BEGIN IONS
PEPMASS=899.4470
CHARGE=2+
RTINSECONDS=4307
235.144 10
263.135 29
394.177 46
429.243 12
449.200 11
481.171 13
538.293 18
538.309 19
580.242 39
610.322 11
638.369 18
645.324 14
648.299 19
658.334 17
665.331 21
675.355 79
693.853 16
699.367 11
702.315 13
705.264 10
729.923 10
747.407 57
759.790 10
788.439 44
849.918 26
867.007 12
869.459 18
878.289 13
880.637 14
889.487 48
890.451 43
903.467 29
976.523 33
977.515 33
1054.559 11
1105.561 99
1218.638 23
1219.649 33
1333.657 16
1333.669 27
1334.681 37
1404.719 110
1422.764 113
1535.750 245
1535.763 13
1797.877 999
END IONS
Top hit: VYMADLESTLHYSLR (prob. 0.99)
Chemical formula: C80H124N20O25S | Error: +1.5 ppm | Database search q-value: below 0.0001 | Measured neutral mass: 1796.879 Da
Interpreted peaks:
mz,ion
538.293,y4
675.355,y5
788.439,y6
889.487,y7
976.523,y8
1105.561,y9
1218.638,y10
1333.669,y11
1404.719,y12
1535.750,y13
849.918,y14(2+)
263.135,b2
394.177,b3
580.242,b5
658.334,y5-NH3
693.853,y12-H2O(2+)
235.144,a2
890.451,p-H2O(2+)
1797.877,p
481.171,internal YMAD
1219.649,y10 iso1
1334.681,y11 iso1

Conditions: The protease used was trypsin. Mass spectrometer: timsTOF Pro.